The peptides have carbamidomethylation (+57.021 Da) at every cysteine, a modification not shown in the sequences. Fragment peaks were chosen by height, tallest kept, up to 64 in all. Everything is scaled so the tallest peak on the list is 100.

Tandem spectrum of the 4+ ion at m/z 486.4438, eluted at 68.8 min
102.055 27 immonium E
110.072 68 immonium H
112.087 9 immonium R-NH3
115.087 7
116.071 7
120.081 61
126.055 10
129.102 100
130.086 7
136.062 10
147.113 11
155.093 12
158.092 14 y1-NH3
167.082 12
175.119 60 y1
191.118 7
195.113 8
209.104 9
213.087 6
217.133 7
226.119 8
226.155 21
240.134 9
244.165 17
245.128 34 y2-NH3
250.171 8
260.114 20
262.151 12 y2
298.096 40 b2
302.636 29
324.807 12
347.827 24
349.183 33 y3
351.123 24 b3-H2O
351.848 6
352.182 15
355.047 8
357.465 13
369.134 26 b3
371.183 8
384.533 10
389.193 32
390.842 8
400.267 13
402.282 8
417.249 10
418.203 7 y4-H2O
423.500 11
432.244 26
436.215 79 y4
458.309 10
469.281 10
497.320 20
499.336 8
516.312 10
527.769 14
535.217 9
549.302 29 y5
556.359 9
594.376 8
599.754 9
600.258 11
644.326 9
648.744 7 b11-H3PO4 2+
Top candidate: HCAPS[+79.9663]PDRS[+79.9663]PELSSSR 0.99
Mods: phosphorylation on S5 and phosphorylation on S9
Theoretical neutral mass: 1941.7442 Da
Mass error: +1.0 ppm
Share of listed intensity explained: 39%
Cleavages seen: 7 of 15
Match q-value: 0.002
Measured neutral mass: 1941.746 Da

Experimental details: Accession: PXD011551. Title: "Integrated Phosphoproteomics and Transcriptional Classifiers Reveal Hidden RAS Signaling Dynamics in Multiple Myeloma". Material from Homo sapiens was analysed. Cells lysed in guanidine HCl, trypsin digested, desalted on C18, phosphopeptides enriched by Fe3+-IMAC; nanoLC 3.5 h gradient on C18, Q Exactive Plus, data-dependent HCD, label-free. The proteins underwent trypsin digestion. MS instrument: Q Exactive Plus | fragmentation: HCD.